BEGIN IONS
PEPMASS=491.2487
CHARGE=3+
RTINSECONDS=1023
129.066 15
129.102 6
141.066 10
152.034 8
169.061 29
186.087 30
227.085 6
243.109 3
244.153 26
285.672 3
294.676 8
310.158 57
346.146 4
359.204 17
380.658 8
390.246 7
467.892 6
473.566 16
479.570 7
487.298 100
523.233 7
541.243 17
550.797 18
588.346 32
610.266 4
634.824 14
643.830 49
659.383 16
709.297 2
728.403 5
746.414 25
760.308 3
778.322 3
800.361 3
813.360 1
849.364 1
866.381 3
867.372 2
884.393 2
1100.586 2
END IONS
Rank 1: GQGEK(bio)SATPSRK, probable, 90%
Precursor error: -0.4 ppm; Intensity explained: 71%; Taxon: Homo sapiens; Observed mass: 1470.724 Da; Stretches of unproven order: G1-Q2, S10-K12
Peak annotations: y1-H2O at 129.102, b2-NH3 at 169.061, b2 at 186.087, b3 at 243.109, y4++ at 244.153, y5-H2O++ at 285.672, y5++ at 294.676, y3 at 390.246, y4 at 487.298, internal GEK(bio)-H2O at 523.233, internal GEK(bio) at 541.243, y8++ at 550.797, y5 at 588.346, y10-H2O++ at 634.824, y10++ at 643.830, y6 at 659.383, b5-NH3 at 709.297, y7-H2O at 728.403, y7 at 746.414, b6 at 813.360, b7-H2O at 866.381, b7-NH3 at 867.372, b7 at 884.393, y8 at 1100.586

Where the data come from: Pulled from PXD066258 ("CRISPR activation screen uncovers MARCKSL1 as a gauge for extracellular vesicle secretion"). The sample was taken from Homo sapiens. For digestion, trypsin was used. Acquired with HCD fragmentation.